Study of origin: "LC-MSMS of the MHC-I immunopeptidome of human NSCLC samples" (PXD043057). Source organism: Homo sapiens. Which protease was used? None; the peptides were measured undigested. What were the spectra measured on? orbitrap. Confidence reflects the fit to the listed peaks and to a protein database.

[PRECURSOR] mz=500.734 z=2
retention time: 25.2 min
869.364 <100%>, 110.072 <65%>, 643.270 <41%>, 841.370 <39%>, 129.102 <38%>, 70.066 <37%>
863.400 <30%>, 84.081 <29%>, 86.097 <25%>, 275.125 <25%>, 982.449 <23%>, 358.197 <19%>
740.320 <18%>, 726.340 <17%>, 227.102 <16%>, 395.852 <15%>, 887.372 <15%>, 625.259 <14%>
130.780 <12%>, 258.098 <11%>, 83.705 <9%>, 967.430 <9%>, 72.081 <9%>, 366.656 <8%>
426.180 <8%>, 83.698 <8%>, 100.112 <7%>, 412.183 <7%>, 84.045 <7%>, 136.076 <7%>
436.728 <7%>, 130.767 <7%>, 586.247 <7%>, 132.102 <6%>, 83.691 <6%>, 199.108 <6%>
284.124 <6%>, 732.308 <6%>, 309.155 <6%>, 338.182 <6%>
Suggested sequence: HHSHSGPEI
Confidence in the match: 99%
Modifications: none | Calculated mass: 999.4522 Da | Bond coverage: 6 of 8 | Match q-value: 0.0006 | Protein match: Serine/threonine-protein kinase PLK2 (PLK2, Q9NYY3) | Species: Homo sapiens | Measured neutral mass: 999.453 Da
Annotated peaks: 70.066 imm. P | 84.045 imm. E-H2O | 86.097 imm. L/I | 110.072 imm. H | 132.102 y1 | 199.108 internal-PE-CO | 227.102 internal-PE | 275.125 b2 | 284.124 internal-GPE | 358.197 y3 | 426.180 b8-H2O++ | 586.247 b5 | 625.259 b6-H2O | 643.270 b6 | 726.340 y7 | 740.320 b7 | 841.370 a8 | 863.400 y8 | 869.364 b8